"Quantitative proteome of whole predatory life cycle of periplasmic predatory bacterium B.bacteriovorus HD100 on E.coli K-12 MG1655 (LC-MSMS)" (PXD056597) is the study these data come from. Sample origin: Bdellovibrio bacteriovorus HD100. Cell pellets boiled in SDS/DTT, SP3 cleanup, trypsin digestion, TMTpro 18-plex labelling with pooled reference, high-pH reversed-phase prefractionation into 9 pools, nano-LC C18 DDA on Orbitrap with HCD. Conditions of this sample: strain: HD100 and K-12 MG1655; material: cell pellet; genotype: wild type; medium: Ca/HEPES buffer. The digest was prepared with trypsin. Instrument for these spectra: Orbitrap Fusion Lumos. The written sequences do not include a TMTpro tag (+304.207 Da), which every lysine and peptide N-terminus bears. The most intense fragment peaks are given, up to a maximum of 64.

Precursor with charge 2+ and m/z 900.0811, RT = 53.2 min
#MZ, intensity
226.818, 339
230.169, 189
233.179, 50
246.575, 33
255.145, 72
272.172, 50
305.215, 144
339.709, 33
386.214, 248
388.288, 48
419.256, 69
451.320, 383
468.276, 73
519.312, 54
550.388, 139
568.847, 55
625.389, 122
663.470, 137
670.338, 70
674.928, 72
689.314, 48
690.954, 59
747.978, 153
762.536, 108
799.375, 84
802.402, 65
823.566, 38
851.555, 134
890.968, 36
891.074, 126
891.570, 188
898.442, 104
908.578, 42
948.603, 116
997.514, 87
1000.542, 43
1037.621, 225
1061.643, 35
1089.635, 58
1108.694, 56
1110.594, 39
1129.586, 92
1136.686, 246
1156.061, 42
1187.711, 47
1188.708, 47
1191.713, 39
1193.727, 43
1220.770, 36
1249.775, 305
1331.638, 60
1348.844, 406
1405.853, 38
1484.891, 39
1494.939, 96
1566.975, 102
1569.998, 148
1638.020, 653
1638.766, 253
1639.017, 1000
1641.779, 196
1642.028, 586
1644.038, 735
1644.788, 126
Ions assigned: y1 +K = 451.320; y2 +V = 550.388; y3 +L = 663.470; y4 +V = 762.536; y5 +E = 891.570; y6 +G = 948.603; y7²⁺ +K = 690.954; b1 +N = 419.256; b2 +K = 851.555; b3 +G = 908.578; b4 +E = 1037.621; b4²⁺ = 519.312; b5 +V = 1136.686; b5²⁺ = 568.847; b6 +L = 1249.775; b6²⁺ = 625.389; b7 +V = 1348.844; b7²⁺ = 674.928; a2 = 823.566; a5 = 1108.694; parent-H2O²⁺ = 891.074; intact tag = 305.215
Assignment: NKGEVLVK
Reliability: high
Mods: only the fixed ones; Matched intensity: 34%; Backbone bonds with an ion: 7 of 7; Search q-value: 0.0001; Protein: YCE I like family protein (Bd2001, Q6MLK7); Residues: 118-125; Organism: Bdellovibrio bacteriovorus; Measured neutral mass: 1798.148 Da
Probably co-isolated: YSDEVVITSDNPR, 2+, precursor 899.96. Ions: y2 = 272.172; y3 = 386.214; b3 = 670.338; y6 = 689.314; b4 = 799.375; y7 = 802.402; b5 = 898.442; b6 = 997.514; y9 = 1000.542; b7 = 1110.594; y10 = 1129.586; y12 = 1331.638